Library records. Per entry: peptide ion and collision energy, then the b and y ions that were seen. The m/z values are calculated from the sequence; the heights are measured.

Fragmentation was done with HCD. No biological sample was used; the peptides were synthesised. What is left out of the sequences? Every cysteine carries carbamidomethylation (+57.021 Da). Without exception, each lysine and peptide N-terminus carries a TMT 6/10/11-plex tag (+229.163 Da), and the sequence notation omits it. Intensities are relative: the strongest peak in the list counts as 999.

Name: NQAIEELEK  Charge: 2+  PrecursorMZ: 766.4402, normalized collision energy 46
(344.213,839) b1
(376.276,390) y1
(472.272,999) b2
(505.318,160) y2
(543.309,779) b3
(618.402,120) y3
(656.393,220) b4
(747.445,60) y4
(785.435,210) b5
(876.488,50) y5
(914.478,110) b6
(989.572,20) y6
(1027.562,20) b7
(1060.609,10) y7

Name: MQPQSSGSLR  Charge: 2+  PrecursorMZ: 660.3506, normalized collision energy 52
(175.119,969) y1
(288.203,80) y2
(361.211,979) b1
(375.235,40) y3
(432.257,70) y4
(489.269,999) b2
(519.289,60) y5
(586.322,30) b3
(606.321,70) y6
(714.381,110) b4
(734.379,50) y7
(801.413,80) b5
(831.432,120) y8

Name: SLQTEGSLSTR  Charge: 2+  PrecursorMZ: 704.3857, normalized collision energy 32
(175.119,649) y1
(276.167,110) y2
(317.202,719) b1
(363.199,120) y3
(430.286,529) b2
(476.283,80) y4
(546.288,40) y10++
(558.345,689) b3
(563.315,80) y5
(620.336,999) y6
(659.393,400) b4
(749.379,270) y7
(788.435,779) b5
(845.457,350) b6
(850.427,619) y8
(932.489,799) b7
(978.485,679) y9
(1045.573,460) b8
(1091.569,629) y10
(1132.605,280) b9
(1233.652,310) b10